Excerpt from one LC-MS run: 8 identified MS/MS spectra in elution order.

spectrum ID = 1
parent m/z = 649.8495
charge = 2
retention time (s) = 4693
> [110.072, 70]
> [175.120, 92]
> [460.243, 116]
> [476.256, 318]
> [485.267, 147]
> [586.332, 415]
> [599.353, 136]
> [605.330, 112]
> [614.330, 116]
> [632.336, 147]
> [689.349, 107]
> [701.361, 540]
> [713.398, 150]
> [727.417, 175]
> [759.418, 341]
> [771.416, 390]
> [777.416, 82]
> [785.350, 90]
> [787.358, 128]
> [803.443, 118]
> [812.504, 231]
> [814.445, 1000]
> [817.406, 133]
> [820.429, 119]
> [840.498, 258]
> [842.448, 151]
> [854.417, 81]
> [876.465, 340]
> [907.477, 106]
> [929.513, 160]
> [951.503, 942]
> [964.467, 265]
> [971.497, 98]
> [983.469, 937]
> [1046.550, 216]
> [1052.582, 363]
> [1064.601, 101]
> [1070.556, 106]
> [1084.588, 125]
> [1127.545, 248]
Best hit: SFIHLDNTPVR 0.99
Calculated monoisotopic mass: 1297.6779 Da
Share of listed intensity explained: 35%
Order not shown by the fragments: S1-I3, N7-V10
Fragment assignments: 110.072 -> imm H, 175.120 -> y1, 476.256 -> y8^2, 586.332 -> y5, 701.361 -> y6, 814.445 -> y7, 951.503 -> y8

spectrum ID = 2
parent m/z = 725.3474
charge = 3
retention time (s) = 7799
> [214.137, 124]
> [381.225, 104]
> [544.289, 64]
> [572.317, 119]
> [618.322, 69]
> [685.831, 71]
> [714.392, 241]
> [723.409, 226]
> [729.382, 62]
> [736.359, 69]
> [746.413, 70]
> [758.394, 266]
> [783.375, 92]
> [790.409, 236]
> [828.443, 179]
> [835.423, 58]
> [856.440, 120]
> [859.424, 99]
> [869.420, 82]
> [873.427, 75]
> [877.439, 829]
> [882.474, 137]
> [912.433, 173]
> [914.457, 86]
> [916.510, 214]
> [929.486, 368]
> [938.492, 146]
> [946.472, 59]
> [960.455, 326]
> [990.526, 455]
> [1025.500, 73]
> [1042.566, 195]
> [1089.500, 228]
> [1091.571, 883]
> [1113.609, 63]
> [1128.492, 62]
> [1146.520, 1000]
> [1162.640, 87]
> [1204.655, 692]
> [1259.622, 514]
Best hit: AAWQAASTQLGESDGEFHLR 0.90
Calculated monoisotopic mass: 2173.0188 Da
Share of listed intensity explained: 29%
Order not shown by the fragments: A1-Q4, A5-Q9, G15-R20
Fragment assignments: 685.831 -> y12-17^2, 758.394 -> y6, 859.424 -> y16^2, 873.427 -> y7, 960.455 -> y8, 1089.500 -> y9, 1128.492 -> y10-18, 1146.520 -> y10, 1259.622 -> y11

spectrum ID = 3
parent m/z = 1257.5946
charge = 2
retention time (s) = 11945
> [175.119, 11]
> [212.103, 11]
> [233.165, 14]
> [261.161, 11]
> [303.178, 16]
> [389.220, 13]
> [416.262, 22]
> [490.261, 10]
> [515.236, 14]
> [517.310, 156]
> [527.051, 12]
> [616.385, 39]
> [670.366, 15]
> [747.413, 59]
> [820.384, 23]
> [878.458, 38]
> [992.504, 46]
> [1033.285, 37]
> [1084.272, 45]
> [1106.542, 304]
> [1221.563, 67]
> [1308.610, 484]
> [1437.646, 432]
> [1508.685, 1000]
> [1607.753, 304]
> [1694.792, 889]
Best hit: FLQTSGWSVAESDNNMMVTLQR 0.99
Calculated monoisotopic mass: 2513.1679 Da
Share of listed intensity explained: 96%
Order not shown by the fragments: F1-L2, S5-W7
Fragment assignments: 175.119 -> y1, 233.165 -> a2, 261.161 -> b2, 303.178 -> y2, 389.220 -> b3, 416.262 -> y3, 490.261 -> b4, 517.310 -> y4, 616.385 -> y5, 747.413 -> y6, 878.458 -> y7, 992.504 -> y8, 1106.542 -> y9, 1221.563 -> y10, 1308.610 -> y11, 1437.646 -> y12, 1508.685 -> y13, 1607.753 -> y14, 1694.792 -> y15

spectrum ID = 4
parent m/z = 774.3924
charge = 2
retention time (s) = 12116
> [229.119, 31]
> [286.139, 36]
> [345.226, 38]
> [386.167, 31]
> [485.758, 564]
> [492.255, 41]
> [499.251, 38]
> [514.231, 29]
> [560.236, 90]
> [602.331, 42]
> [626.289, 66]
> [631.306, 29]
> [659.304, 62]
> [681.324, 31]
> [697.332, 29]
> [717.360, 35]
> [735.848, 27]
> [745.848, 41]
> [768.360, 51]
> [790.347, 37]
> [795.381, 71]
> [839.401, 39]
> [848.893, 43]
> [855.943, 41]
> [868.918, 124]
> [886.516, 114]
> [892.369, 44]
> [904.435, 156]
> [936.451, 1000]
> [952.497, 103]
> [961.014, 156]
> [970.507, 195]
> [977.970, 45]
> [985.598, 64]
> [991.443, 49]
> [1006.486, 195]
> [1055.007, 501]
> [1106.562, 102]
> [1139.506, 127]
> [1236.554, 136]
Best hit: IDVNGIPAFEDVMK 0.99
Calculated monoisotopic mass: 1546.7701 Da
Share of listed intensity explained: 32%
Order not shown by the fragments: I1-D2, V3-N4, F9-E10, D11-K14
Fragment assignments: 229.119 -> b2, 386.167 -> internal DVNG, 492.255 -> y4, 499.251 -> b5, 560.236 -> internal PAFED, 659.304 -> internal PAFEDV, 768.360 -> y6, 839.401 -> y7, 936.451 -> y8, 1106.562 -> y10

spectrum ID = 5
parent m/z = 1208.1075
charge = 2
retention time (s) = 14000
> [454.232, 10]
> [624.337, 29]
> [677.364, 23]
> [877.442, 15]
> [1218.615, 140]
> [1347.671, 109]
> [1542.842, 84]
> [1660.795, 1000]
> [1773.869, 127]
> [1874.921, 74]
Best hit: AVAADLTLPTDEPMIAEYELPR 0.90
Calculated monoisotopic mass: 2414.2039 Da
Share of listed intensity explained: 94%
Order not shown by the fragments: A1-L6, P9-D11, P13-I15, A16-E17, Y18-R22
Fragment assignments: 624.337 -> b7-18, 677.364 -> y5, 877.442 -> y7, 1218.615 -> y10, 1347.671 -> y11, 1660.795 -> y14, 1773.869 -> y15, 1874.921 -> y16

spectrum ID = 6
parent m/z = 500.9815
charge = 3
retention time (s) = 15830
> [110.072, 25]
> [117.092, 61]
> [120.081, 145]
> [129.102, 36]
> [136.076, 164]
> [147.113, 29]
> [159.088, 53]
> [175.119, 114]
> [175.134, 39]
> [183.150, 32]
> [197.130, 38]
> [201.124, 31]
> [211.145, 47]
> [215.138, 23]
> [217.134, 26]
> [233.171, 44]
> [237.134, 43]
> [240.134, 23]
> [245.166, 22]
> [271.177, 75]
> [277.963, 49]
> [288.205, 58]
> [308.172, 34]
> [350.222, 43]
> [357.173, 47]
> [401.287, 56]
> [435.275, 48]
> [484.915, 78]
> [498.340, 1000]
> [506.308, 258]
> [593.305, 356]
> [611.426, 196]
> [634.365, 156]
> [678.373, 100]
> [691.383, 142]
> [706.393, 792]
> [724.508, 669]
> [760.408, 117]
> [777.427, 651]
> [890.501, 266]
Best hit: VHLENLALLPLLR 0.99
Calculated monoisotopic mass: 1499.9188 Da
Share of listed intensity explained: 74%
Order not shown by the fragments: V1-H2
Fragment assignments: 110.072 -> imm H, 175.119 -> y1, 183.150 -> internal LP-28, 211.145 -> internal LP, 237.134 -> b2, 240.134 -> b4^2, 271.177 -> y2-17, 288.205 -> y2, 350.222 -> b3, 401.287 -> y3, 498.340 -> y4, 593.305 -> b5, 611.426 -> y5, 706.393 -> b6, 724.508 -> y6, 760.408 -> b7-17, 777.427 -> b7, 890.501 -> b8

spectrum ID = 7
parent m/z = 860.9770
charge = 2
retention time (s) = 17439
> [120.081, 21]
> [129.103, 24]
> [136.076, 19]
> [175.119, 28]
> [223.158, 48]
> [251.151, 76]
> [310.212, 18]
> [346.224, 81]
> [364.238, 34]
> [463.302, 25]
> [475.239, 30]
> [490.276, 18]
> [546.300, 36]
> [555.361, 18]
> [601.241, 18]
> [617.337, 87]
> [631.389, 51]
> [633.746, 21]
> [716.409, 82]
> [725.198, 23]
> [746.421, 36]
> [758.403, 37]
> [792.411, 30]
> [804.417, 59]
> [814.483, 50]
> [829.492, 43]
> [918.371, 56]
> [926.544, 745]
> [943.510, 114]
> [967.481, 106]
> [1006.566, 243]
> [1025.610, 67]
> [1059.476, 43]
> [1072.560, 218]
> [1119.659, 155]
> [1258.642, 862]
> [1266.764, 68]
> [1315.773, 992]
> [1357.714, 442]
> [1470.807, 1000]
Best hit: HLLVWEEAVQEVLR 0.99
Calculated monoisotopic mass: 1719.9308 Da
Share of listed intensity explained: 49%
Order not shown by the fragments: H1-L2, A8-L13
Fragment assignments: 175.119 -> y1, 223.158 -> a2, 251.151 -> b2, 346.224 -> b3-18, 364.238 -> b3, 463.302 -> b4, 814.483 -> y7, 943.510 -> y8, 1072.560 -> y9, 1258.642 -> y10, 1357.714 -> y11, 1470.807 -> y12

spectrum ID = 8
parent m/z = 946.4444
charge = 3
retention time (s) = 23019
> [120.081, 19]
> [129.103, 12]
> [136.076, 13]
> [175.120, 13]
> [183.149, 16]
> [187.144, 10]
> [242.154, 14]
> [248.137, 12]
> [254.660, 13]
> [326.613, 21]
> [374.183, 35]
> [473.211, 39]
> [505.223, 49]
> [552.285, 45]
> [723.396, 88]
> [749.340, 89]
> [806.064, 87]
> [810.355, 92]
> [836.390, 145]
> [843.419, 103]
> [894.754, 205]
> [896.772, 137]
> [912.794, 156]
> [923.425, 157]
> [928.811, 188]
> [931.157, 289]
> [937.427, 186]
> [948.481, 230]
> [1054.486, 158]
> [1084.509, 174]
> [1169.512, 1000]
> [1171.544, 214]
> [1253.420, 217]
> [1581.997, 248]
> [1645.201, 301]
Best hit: RAFC[Carbamidomethyl]QFIMDPIC[Carbamidomethyl]TLFTSIMNDEK 0.90
Calculated monoisotopic mass: 2836.3057 Da
Share of listed intensity explained: 38%
Order not shown by the fragments: R1-M8, P10-L14, I18-M19, N20-K23
Fragment assignments: 120.081 -> imm F, 129.103 -> y1-18, 505.223 -> y4, 749.340 -> y6, 836.390 -> y7, 937.427 -> y8, 1054.486 -> b8, 1084.509 -> y9, 1169.512 -> b9

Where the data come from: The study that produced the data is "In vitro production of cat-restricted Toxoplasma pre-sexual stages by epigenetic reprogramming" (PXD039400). Organisms in this study: Homo sapiens and Toxoplasma gondii RH. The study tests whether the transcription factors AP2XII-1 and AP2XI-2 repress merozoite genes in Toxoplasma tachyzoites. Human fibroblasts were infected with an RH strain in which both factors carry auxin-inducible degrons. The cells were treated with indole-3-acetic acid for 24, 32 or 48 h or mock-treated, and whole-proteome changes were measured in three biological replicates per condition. Conditions of this sample: strain: RH AP2XII-1 mAID / AP2XI-2 mAID; material: infected human foreskin fibroblast cells; genotype: AP2XII-1 and AP2XI-2 conditional double knockdown (auxin-inducible degron); treatment: indole-3-acetic acid (AP2 depletion); time: 48 h; medium: DMEM with 10% fetal bovine serum. Proteolytic enzyme: trypsin. Mass spectrometer used: Q Exactive HF.